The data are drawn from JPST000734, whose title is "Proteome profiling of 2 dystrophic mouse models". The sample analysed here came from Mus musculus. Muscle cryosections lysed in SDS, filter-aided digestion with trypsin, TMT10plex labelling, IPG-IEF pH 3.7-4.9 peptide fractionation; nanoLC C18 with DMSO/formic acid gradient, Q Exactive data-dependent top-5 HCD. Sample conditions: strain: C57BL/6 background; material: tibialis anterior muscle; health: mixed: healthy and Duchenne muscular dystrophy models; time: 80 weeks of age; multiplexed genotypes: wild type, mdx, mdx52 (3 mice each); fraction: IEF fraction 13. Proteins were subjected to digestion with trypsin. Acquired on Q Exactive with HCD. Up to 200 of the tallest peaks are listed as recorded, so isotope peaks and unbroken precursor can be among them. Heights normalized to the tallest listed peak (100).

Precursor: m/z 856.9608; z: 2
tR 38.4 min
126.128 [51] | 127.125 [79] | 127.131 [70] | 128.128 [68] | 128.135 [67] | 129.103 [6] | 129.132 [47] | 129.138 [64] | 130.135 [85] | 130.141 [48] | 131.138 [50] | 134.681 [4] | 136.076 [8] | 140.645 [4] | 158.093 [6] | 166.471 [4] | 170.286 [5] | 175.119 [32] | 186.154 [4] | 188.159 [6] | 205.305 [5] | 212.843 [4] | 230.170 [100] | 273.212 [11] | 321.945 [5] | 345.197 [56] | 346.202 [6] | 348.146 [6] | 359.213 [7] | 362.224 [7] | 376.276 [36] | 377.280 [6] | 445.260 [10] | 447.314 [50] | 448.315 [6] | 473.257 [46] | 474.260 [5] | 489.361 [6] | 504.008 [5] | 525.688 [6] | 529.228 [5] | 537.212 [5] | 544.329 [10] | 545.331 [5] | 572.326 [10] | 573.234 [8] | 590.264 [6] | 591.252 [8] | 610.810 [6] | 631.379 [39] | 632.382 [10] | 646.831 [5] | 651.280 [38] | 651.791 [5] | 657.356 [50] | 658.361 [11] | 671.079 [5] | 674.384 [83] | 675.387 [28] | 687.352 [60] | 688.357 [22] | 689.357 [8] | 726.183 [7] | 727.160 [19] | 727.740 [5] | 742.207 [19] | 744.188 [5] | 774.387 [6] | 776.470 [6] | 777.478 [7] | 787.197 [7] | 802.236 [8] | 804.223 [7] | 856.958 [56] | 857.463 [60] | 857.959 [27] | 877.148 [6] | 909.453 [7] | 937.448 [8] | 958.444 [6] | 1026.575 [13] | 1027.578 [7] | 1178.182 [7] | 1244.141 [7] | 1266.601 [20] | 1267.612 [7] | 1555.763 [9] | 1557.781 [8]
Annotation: 376.276 (y1) | 447.314 (y2) | 776.470 (y5) | 1026.575 (y7) | 345.197 (b1) | 473.257 (b2) | 572.326 (b3) | 687.352 (b4) | 774.387 (b5) | 937.448 (b6) | 1266.601 (b9) | 445.260 (a2) | 544.329 (a3) | 909.453 (a6) | 856.958 (prec²⁺) | 136.076 (immonium Y) | 230.170 (cleaved tag) | 126.128 (reporter ion) | 127.125 (reporter ion) | 127.131 (reporter ion) | 128.128 (reporter ion) | 128.135 (reporter ion) | 129.132 (reporter ion) | 129.138 (reporter ion) | 130.135 (reporter ion) | 130.141 (reporter ion) | 131.138 (reporter ion) | 346.202 (b1 M+1) | 377.280 (y1 M+1) | 448.315 (y2 M+1) | 474.260 (b2 M+1) | 545.331 (a3 M+1) | 688.357 (b4 M+1) | 689.357 (b4 M+2) | 857.463 (prec²⁺ M+1) | 857.959 (prec²⁺ M+2) | 1027.578 (y7 M+1) | 1267.612 (b9 M+1)
Candidate sequences:
- [TMT6plex]-DQVDSYSLEAK[TMT6plex] (confidence 0.99)
Formula: C69[13C]8H123N15[15N]2O26 | Calculated monoisotopic mass: 1711.9034 Da | Error: +2.1 ppm | Matched intensity: 69% | Backbone bonds with an ion: 8 of 10 | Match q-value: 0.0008 | Protein match: Echinoderm microtubule-associated protein-like 1 (Eml1, Q05BC3)